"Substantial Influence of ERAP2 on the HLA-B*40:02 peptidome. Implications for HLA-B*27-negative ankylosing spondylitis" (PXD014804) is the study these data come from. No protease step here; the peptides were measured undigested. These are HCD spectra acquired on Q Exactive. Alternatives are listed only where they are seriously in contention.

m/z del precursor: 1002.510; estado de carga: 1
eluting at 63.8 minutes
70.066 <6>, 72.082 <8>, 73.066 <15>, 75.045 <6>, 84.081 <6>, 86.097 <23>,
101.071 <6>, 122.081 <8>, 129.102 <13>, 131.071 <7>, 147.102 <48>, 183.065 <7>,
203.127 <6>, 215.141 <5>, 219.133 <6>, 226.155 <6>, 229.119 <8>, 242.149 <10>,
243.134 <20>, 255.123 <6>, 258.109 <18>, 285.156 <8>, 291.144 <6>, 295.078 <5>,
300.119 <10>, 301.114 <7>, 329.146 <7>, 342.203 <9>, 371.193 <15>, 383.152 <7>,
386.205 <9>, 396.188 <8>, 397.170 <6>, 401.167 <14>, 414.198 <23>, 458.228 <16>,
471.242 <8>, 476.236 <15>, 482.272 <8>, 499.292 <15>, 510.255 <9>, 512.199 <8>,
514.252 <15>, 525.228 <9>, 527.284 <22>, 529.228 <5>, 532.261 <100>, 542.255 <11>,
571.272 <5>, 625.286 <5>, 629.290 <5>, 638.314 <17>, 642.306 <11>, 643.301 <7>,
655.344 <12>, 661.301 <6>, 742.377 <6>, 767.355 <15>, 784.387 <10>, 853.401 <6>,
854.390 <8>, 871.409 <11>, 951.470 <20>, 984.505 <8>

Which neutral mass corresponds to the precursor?
With 1.00728 as the proton mass, (m/z − 1.00728) × 1 = 1001.503 Da.

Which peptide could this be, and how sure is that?
#1 LEGNIQESL (99%)

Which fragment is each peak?
m/z 86.097: L/I immonium
m/z 101.071: Q immonium
m/z 215.141: a2
m/z 219.133: y2
m/z 243.134: b2
m/z 285.156: int(GNI)
m/z 301.114: int(EGN)
m/z 371.193: int(IQE)
m/z 386.205: a4
m/z 396.188: b4-H2O
m/z 397.170: b4-NH3
m/z 414.198: b4
m/z 458.228: y4-H2O
m/z 476.236: y4
m/z 510.255: b5-NH3
m/z 527.284: b5
m/z 638.314: b6-NH3
m/z 655.344: b6
m/z 742.377: y7-H2O
m/z 767.355: b7-NH3
m/z 784.387: b7
m/z 853.401: b8-H2O
m/z 854.390: b8-NH3
m/z 871.409: b8
m/z 984.505: prec-H2O

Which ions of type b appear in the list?
b2, b4, b5, b6, b7 and b8.